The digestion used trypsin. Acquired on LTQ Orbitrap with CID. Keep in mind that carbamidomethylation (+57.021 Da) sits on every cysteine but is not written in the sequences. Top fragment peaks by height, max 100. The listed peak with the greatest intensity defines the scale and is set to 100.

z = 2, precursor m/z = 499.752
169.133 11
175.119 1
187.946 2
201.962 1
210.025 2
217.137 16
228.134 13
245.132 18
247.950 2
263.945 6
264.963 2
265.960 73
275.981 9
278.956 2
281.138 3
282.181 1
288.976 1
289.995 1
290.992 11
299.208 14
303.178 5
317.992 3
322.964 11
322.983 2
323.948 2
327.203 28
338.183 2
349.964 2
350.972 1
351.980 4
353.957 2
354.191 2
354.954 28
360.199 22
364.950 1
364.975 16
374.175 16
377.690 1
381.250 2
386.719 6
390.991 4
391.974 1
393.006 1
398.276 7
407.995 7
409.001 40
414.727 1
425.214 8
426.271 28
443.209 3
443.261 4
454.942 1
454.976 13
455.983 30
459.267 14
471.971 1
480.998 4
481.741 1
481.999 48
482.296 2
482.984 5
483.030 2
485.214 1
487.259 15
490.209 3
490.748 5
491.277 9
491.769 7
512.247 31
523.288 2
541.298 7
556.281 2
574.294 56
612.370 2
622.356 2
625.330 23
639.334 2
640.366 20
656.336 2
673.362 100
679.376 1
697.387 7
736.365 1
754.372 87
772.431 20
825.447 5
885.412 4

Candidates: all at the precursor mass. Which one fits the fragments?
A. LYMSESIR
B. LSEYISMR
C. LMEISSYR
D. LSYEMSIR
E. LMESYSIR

LMEISSYR (C). b and y ions that find a matching peak: 3 for A, 3 for B, 13 for C, 3 for D and 8 for E.

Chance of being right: 0.99
Identified fragments:
- 175.12: y(1)
- 217.14: a(2)
- 245.13: b(2)
- 338.18: y(2)
- 374.18: b(3)
- 377.69: y(6)++
- 425.21: y(3)
- 443.21: y(7)++
- 459.27: a(4)
- 487.26: b(4)
- 490.75: prec-H2O++
- 512.25: y(4)
- 556.28: b(5)-H2O
- 574.29: b(5)
- 625.33: y(5)
- 736.37: y(6)-H2O
- 754.37: y(6)
- 885.41: y(7)